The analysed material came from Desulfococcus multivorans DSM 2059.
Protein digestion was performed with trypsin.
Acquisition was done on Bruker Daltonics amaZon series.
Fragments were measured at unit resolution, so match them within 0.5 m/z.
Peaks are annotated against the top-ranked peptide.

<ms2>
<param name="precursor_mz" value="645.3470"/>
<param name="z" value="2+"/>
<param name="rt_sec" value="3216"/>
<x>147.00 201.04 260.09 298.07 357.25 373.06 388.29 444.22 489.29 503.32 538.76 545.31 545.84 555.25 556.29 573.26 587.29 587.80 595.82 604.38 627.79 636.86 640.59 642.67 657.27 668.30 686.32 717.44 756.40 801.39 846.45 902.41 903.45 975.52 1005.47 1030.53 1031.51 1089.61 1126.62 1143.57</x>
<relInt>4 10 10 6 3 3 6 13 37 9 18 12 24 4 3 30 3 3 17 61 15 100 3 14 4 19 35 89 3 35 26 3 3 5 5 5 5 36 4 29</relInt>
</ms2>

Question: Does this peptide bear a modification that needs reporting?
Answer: No, none.

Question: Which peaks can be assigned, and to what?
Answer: y1 +K 147.00 | y2 +L 260.09 | y3 +Q 388.29 | y4 +T 489.29 | y5 +D 604.38 | y6 +I 717.44 | y7 +E 846.45 | y9 +DQ 1089.61 | y10 2+ +T 595.82 | b2 +VT 201.04 | b4 +DQ 444.22 | b5 +E 573.26 | b6 +I 686.32 | b7 +D 801.39 | b8 +T 902.41 | b9 +Q 1030.53 | b10 +L 1143.57 | y5-NH3 587.29 | b3-H2O 298.07 | b5-H2O 555.25 | b6-H2O 668.30 | b10-NH3 1126.62 | y9 2+ or a5 545.31

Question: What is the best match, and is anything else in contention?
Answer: VTDQEIDTQLK - 0.99

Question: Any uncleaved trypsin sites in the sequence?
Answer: Zero.

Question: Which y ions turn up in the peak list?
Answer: y1, y2, y3, y4, y5, y6, y7, y9 and y10.

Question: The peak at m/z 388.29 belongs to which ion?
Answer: m/z 388.29 is y3: the last 3 residues (QLK), charge 1+.